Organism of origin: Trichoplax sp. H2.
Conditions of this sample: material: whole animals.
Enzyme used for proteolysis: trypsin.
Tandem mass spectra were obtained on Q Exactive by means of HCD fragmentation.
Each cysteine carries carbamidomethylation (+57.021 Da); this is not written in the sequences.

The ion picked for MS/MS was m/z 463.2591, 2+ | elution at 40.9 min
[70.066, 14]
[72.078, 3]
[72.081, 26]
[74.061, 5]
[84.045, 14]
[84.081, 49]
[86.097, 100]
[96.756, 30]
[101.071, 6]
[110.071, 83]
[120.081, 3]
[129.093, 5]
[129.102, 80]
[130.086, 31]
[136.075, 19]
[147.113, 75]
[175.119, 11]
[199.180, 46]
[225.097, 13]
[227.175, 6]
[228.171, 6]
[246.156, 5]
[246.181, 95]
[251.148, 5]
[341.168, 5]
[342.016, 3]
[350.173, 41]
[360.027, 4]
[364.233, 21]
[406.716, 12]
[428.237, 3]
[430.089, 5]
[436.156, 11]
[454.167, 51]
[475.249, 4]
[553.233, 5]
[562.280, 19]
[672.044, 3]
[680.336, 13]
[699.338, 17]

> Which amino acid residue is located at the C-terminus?
K = lysine.

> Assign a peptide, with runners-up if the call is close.
LLHSNDVK (confidence 0.99)

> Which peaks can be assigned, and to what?
147.113: y1 | 246.181: y2 | 475.249: y4 | 562.280: y5 | 699.338: y6 | 350.173: y6^2 | 406.716: y7^2 | 227.175: b2 | 364.233: b3 | 680.336: b6 | 129.102: y1-H2O | 130.086: y1-NH3 | 228.171: y2-H2O | 341.168: y6-H2O^2 | 199.180: a2 | 225.097: HS internal | 251.148: LH internal | 454.167: HSND internal | 72.081: imm V | 84.081: imm K-NH3 | 86.097: imm L/I | 110.071: imm H

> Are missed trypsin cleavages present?
No.

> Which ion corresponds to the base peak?
m/z: 86.097 | Ion: imm L/I | Description: the immonium ion of leucine or isoleucine

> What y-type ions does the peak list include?
y1, y2, y4, y5, y6 and y7.